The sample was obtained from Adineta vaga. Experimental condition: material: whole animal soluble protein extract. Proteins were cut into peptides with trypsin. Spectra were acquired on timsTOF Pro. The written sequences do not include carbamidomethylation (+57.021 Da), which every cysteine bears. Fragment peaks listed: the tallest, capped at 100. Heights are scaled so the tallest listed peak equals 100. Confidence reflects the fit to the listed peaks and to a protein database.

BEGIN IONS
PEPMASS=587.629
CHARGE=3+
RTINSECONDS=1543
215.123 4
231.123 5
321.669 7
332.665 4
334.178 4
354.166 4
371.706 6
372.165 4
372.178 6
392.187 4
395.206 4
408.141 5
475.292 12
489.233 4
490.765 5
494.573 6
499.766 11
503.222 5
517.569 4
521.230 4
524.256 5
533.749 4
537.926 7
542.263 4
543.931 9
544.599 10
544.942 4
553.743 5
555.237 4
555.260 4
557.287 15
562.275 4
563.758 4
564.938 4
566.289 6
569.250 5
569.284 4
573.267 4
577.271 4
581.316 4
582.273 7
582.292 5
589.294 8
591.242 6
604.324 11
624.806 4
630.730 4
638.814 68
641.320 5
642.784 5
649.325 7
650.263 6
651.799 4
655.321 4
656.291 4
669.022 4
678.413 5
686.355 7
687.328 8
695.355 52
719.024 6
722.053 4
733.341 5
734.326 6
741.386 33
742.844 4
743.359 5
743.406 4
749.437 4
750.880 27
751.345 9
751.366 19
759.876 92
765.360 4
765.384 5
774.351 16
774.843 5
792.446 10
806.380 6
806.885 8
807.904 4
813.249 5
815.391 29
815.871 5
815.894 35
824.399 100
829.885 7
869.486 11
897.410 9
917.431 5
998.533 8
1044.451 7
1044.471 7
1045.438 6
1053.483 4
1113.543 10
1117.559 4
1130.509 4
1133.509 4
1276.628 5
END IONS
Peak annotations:
y4 475.29
y5 +E 604.32
y6 +H 741.39
y7 +K 869.49
y8 +E 998.53
y8 2+ 499.77
y9 +D 1113.54
y9 2+ 557.29
y10 +Y 1276.63
y10 2+ 638.81
y11 2+ +L 695.36
y12 2+ +E 759.88
y13 2+ +E 824.40
b3 +IEE 372.18
y8-H2O 2+ 490.77
y11-H2O 2+ 686.36
y12-H2O 2+ 750.88
y12-NH3 2+ 751.37
y13-H2O 2+ 815.39
y13-NH3 2+ 815.89
b3-H2O 354.17
internal-EKH 395.21
internal-YDE 408.14
Candidate: IEELYDEKHEQLSK
Match confidence: 0.99
Formula: C77H121N19O28; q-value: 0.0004; Order taken from the database: Q11-K14